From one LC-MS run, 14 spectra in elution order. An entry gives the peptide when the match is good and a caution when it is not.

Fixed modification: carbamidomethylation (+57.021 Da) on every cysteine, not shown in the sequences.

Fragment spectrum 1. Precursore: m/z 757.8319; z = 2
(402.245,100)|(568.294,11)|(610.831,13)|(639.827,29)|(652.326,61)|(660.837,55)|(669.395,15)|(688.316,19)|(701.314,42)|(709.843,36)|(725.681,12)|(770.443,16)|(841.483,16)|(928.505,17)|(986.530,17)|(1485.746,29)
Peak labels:
  669.40 y7
  770.44 y8
  841.48 y9
  928.51 y10
Peptide: TNS(ph)M(ox)GSATGPLPGTK (prob. 60%); alternatively T(ph)NSM(ox)GSATGPLPGTK (prob. 25%)

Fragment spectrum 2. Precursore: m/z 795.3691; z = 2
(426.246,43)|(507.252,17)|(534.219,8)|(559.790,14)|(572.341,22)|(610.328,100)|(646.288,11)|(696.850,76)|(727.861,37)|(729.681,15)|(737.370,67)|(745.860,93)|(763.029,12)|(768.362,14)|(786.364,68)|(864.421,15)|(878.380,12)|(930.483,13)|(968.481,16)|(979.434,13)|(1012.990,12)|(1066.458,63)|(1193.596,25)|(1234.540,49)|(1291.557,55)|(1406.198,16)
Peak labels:
  426.25 y4
  610.33 y6
  878.38 y8
  979.43 y9
  1066.46 y10
  1234.54 y12
  1291.56 y13
  646.29 y13(2+)
  968.48 y10-98
  1193.60 y13-98
  507.25 b6-17
  786.36 parent-18(2+)
Peptide: QGLGPASTTS(ph)PSPGPR (prob. 80%); alternatively QGLGPASTT(ph)SPSPGPR (prob. 5%)

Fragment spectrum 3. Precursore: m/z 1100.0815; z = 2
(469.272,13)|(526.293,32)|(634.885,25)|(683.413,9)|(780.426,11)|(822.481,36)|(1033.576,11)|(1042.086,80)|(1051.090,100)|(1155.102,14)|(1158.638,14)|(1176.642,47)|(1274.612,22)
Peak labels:
  469.27 y4
  526.29 y5
  822.48 y8
  1274.61 y12
  1176.64 y12-98
  780.43 b8-17
  1051.09 parent-98(2+)
Peptide: SLGNILQAKPTSS(ph)PAKGPPQK (prob. 50%); alternatively SLGNILQAKPT(ph)SSPAKGPPQK (prob. 5%); alternatively SLGNILQAKPTS(ph)SPAKGPPQK (prob. 5%)

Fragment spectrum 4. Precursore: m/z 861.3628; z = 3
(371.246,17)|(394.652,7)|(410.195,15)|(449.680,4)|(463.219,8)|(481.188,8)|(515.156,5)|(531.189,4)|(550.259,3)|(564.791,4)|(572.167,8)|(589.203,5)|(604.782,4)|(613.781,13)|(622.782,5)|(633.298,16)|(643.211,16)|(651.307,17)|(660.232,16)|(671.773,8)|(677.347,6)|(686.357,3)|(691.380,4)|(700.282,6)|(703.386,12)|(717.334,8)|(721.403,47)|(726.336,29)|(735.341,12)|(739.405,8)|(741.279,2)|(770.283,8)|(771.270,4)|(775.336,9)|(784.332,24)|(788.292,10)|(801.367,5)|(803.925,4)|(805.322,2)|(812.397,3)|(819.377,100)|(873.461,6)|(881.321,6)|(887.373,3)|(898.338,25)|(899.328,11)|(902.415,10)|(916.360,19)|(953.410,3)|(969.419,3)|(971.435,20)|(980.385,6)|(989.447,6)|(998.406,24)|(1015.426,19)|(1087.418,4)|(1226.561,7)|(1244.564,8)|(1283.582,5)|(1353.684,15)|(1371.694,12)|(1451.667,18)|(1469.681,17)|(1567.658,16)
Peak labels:
  371.25 y3
  819.38 y7
  410.20 y7(2+)
  1087.42 y9
  671.77 y12(2+)
  700.28 y13(2+)
  1567.66 y15
  784.33 y15(2+)
  589.20 b5
  660.23 b6
  788.29 b7
  916.36 b8
  1015.43 b9
  721.40 y7-98
  801.37 y7-18
  902.42 y8-98
  989.45 y9-98
  1244.56 y12-98
  622.78 y12-98(2+)
  651.31 y13-98(2+)
  1469.68 y15-98
  735.34 y15-98(2+)
  775.34 y15-18(2+)
  953.41 y18-17(2+)
  515.16 b4-17
  572.17 b5-17
  643.21 b6-17
  770.28 b7-18
  771.27 b7-17
  898.34 b8-18
  899.33 b8-17
  998.41 b9-17
Peptide: QENCGAQQVPAGPGTST(ph)PPSS(ph)PVR (prob. 65%); alternatively QENCGAQQVPAGPGTST(ph)PPS(ph)SPVR (prob. 10%); alternatively QENCGAQQVPAGPGTS(ph)TPPSS(ph)PVR (prob. 10%)

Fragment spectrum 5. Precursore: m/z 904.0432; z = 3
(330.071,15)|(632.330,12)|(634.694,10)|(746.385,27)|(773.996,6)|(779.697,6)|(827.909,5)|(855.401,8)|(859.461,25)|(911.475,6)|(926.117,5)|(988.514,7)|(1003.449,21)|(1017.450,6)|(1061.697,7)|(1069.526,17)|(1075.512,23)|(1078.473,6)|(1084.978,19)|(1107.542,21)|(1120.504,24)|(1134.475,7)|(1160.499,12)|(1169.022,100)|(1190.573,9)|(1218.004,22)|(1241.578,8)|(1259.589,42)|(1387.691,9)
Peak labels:
  632.33 y6
  746.39 y7
  859.46 y8
  988.51 y9
  1190.57 y11
  1218.00 y22(2+)
  1259.59 y12-98
  1387.69 y13-98
  1003.45 y19-98(2+)
  1084.98 y20-98(2+)
  1120.50 y21-98(2+)
  1160.50 y21-18(2+)
  1169.02 y22-98(2+)
Peptide: GSMPAYSGNNMDKS(ph)DSELNSEVAAR (prob. 55%); alternatively GSMPAYSGNNMDKSDS(ph)ELNSEVAAR (prob. 30%)

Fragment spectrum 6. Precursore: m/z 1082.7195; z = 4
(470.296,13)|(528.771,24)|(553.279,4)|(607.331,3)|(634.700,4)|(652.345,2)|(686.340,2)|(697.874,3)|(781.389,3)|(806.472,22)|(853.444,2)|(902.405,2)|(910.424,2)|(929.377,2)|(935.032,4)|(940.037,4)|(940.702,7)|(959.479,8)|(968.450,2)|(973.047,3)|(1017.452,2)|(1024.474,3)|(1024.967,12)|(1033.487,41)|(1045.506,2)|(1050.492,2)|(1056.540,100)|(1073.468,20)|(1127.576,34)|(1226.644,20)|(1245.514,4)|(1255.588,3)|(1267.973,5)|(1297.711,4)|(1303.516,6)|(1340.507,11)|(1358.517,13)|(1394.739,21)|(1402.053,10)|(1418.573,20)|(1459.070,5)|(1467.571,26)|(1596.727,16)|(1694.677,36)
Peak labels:
  959.48 y8
  1056.54 y9
  528.77 y9(2+)
  1127.58 y10
  1226.64 y11
  1394.74 y13
  697.87 y13(2+)
  686.34 b6
  940.70 b26(3+)
  1467.57 b27(2+)
  853.44 y16-18(2+)
  1255.59 y25-18(2+)
  1358.52 b12-98
  1418.57 b27-98(2+)
  1459.07 b27-17(2+)
  553.28 PPCVV internal
  652.35 PPCVVV internal
Peptide: VKLDDDS(ph)DDDEESKEGQESSSSAANTNPAVAPPCVVVEEK (prob. 10%); alternatively VKLDDDSDDDEESKEGQESSSS(ph)AANTNPAVAPPCVVVEEK (prob. 10%); alternatively VKLDDDSDDDEESKEGQES(ph)SSSAANTNPAVAPPCVVVEEK (prob. 10%); alternatively VKLDDDSDDDEESKEGQESSS(ph)SAANTNPAVAPPCVVVEEK (prob. 10%)

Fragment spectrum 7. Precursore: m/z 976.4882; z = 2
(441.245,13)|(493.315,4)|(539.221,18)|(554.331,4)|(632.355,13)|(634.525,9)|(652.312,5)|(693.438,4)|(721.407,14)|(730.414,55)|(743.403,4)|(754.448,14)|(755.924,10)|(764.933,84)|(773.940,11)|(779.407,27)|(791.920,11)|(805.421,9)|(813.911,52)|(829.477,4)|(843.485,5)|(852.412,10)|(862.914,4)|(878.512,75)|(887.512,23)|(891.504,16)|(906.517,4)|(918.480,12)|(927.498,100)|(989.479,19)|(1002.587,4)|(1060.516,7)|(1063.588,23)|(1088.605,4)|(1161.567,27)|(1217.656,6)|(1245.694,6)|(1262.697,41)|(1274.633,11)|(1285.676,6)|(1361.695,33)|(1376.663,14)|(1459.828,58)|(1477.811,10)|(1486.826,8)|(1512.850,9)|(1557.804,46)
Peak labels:
  539.22 y5
  652.31 y6
  852.41 y8
  989.48 y9
  1060.52 y10
  1161.57 y11
  1274.63 y12
  1361.70 y13
  1557.80 y15
  779.41 y15(2+)
  862.91 y16(2+)
  441.25 y5-98
  554.33 y6-98
  754.45 y8-98
  891.50 y9-98
  1063.59 y11-98
  632.36 y13-98(2+)
  1459.83 y15-98
  730.41 y15-98(2+)
  813.91 y16-98(2+)
  493.32 b5-98
  693.44 b7-98
  1002.59 b10-98
  927.50 parent-98(2+)
Peptide: VKS(ph)PVSLTAHSLIGAS(ph)PK (prob. 99%)
Calculated mass: 1950.9581 Da
Mass error: +1.9 ppm
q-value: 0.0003

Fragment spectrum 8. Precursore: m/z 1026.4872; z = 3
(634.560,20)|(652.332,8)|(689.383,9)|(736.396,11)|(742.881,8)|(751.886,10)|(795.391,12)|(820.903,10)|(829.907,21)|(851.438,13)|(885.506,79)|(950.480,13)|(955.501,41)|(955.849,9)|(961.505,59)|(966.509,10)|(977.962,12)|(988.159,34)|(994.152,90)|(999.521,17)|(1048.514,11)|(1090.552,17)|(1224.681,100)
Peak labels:
  689.38 y6
  885.51 y8
  1224.68 y11
  736.40 b6
  851.44 b7
  950.48 b8
  1090.55 b10-98
Peptide: VKEEHLDVAS(ph)PDKASS(ph)PELPVSVENIK (prob. 65%); alternatively VKEEHLDVAS(ph)PDKAS(ph)SPELPVSVENIK (prob. 15%); alternatively VKEEHLDVASPDKAS(ph)S(ph)PELPVSVENIK (prob. 10%)

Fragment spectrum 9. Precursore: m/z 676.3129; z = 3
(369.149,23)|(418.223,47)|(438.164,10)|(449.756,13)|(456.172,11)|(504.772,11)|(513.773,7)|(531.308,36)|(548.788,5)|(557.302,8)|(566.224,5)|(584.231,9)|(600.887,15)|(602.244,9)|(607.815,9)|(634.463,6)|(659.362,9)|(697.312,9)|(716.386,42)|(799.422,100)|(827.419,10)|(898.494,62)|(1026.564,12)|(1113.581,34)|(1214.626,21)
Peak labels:
  418.22 y3
  531.31 y4
  659.36 y5
  716.39 y6
  602.24 b5
  799.42 y7-98
  898.49 y8-98
  449.76 y8-98(2+)
  1026.56 y9-98
  513.77 y9-98(2+)
  1113.58 y10-98
  557.30 y10-98(2+)
  1214.63 y11-98
  607.82 y11-98(2+)
  456.17 b4-18
  584.23 b5-18
  697.31 b6-18
Peptide: EEQSQITSQVT(ph)GQIGWR (prob. 99%)
Calculated mass: 2025.9157 Da
Mass error: +0.6 ppm

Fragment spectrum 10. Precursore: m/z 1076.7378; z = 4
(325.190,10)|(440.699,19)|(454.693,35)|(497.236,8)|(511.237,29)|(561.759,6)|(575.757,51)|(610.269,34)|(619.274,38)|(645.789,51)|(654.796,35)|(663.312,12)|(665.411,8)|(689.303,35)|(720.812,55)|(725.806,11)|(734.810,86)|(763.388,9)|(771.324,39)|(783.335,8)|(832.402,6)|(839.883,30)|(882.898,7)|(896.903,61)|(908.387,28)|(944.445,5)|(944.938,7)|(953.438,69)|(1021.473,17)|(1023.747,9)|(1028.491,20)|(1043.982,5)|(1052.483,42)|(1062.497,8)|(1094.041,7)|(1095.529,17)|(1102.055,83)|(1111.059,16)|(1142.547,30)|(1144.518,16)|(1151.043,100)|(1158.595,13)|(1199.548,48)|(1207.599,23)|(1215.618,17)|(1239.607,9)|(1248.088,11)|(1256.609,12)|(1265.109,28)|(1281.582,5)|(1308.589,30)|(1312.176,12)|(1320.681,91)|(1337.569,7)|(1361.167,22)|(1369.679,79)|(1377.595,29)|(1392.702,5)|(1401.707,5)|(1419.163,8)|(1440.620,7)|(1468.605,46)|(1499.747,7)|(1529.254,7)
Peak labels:
  763.39 y6
  1337.57 y10
  771.32 b7
  908.39 b8
  454.69 b8(2+)
  1021.47 b9
  511.24 b9(2+)
  575.76 b10(2+)
  619.27 b11(2+)
  1308.59 b12
  654.80 b12(2+)
  1468.61 b13
  734.81 b13(2+)
  783.34 b14(2+)
  839.88 b15(2+)
  896.90 b16(2+)
  953.44 b17(2+)
  665.41 y6-98
  832.40 y7-98
  1239.61 y10-98
  1151.04 y20-98(2+)
  1207.60 y21-98(2+)
  1369.68 y24-98(2+)
  610.27 b11-18(2+)
  645.79 b12-18(2+)
  725.81 b13-18(2+)
  944.45 b17-18(2+)
  944.94 b17-17(2+)
  1440.62 a13
Peptide: DREGPTDHLESACPLNLPLQNNHTAADMYLS(ph)PVRS(ph)PK (prob. 75%); alternatively DREGPTDHLESACPLNLPLQNNHTAADMY(ph)LSPVRS(ph)PK (prob. 10%)

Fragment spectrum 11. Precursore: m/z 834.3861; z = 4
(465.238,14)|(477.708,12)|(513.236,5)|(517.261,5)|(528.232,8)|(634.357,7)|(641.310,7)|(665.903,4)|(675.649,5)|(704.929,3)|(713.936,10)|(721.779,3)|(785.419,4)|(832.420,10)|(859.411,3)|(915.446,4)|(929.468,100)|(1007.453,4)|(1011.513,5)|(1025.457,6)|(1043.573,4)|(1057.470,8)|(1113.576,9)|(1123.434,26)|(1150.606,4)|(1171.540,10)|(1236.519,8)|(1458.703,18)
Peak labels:
  832.42 y8
  929.47 y9
  465.24 y9(2+)
  1113.58 y11
  1458.70 y14
  1123.43 b11
  1236.52 b12
  477.71 b10-98(2+)
  1025.46 b11-98
  513.24 b11-98(2+)
  528.23 PDDTV internal
  641.31 PDDTVI internal
Peptide: S(ph)PGKAEAESDALPDDTVIESEALPSDIAAEAR (prob. 50%); alternatively SPGKAEAES(ph)DALPDDTVIESEALPSDIAAEAR (prob. 10%)

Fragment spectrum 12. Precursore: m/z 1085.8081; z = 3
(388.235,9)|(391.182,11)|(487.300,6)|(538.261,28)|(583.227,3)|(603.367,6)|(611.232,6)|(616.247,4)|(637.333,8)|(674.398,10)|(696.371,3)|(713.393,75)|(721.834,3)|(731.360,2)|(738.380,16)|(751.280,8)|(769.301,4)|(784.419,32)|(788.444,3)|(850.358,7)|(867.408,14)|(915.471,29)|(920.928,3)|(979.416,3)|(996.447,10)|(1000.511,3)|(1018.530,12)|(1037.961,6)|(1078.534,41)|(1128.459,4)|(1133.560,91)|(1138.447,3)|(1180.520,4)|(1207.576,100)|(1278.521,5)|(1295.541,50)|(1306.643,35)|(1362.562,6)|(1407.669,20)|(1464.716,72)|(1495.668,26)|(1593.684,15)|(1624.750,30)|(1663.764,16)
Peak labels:
  538.26 y4
  637.33 y5
  738.38 y6
  867.41 y7
  996.45 y8
  979.42 y26(3+)
  603.37 b5
  674.40 b6
  788.44 b7
  1018.53 b9
  1133.56 b10
  1180.52 y10-98
  1295.54 y11-98
  1495.67 y13-98
  1000.51 b9-18
Peptide: RYGLLANTEDPTEMASLDS(ph)DEETVFESR (prob. 90%)
Calculated mass: 3254.3962 Da
Mass error: +1.9 ppm

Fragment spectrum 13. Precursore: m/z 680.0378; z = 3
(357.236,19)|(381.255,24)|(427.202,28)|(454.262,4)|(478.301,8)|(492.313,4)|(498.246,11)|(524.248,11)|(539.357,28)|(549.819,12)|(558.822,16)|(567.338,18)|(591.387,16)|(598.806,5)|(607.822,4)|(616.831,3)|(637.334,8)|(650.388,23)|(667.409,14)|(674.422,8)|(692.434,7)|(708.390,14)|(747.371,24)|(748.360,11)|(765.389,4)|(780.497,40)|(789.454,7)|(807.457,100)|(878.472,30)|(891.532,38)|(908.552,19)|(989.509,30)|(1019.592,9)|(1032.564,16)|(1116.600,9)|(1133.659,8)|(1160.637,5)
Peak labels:
  524.25 y4
  637.33 y5
  765.39 y6
  878.47 y7
  381.26 b4
  478.30 b5
  591.39 b6
  692.43 b7
  807.46 b8
  1032.56 b10
  1160.64 b11
  539.36 y5-98
  667.41 y6-98
  747.37 y6-18
  748.36 y6-17
  780.50 y7-98
  908.55 y8-98
  989.51 y8-17
  1116.60 y9-18
  1133.66 y10-98
  567.34 y10-98(2+)
  607.82 y10-17(2+)
  674.42 b7-18
  789.45 b8-18
Peptide: VPLAPITDPQQLQLS(ph)PLK (prob. 98%)
Calculated mass: 2037.0911 Da
Mass error: +0.2 ppm
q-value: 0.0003

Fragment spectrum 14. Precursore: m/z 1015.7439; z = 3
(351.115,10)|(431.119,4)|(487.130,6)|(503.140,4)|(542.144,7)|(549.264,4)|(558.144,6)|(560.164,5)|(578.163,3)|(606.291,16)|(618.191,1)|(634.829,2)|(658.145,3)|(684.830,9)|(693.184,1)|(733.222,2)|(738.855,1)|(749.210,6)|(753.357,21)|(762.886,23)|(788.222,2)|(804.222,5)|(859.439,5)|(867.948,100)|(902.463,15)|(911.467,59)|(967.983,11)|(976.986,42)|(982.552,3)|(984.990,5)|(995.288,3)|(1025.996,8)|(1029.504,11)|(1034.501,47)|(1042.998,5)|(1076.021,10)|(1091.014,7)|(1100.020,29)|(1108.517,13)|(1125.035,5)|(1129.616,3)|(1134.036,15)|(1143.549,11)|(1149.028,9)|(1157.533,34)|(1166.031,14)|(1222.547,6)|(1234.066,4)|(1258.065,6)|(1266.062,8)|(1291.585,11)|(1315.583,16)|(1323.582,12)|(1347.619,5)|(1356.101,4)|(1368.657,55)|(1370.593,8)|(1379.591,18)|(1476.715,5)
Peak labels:
  549.26 y4
  606.29 y5
  753.36 y6
  1029.50 y8
  1143.55 y9
  1368.66 y11
  684.83 y11(2+)
  762.89 y12(2+)
  867.95 y14(2+)
  911.47 y15(2+)
  976.99 y16(2+)
  1034.50 y17(2+)
  1100.02 y18(2+)
  1157.53 y19(2+)
  859.44 y14-17(2+)
  902.46 y15-18(2+)
  967.98 y16-18(2+)
  1026.00 y17-17(2+)
  1091.01 y18-18(2+)
  1149.03 y19-17(2+)
  1379.59 y23-98(2+)
  503.14 b4-98
  749.21 b6-98
Peptide: (ac)-M(ox)EDS(ph)MDMDMSPLRPQNYLFGCELK (prob. 85%); alternatively (ac)-MEDS(ph)M(ox)DMDMSPLRPQNYLFGCELK (prob. 10%)
Calculated mass: 3044.2135 Da
Mass error: -1.2 ppm
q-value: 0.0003

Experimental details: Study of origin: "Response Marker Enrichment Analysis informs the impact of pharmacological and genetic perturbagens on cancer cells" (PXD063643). Species: Homo sapiens. Sample conditions: strain: HL-60; material: acute myeloid leukaemia cell line cells; health: acute myeloid leukaemia; extract: phosphopeptide enrichment (TiO2). Protease: trypsin. Measured on Q Exactive.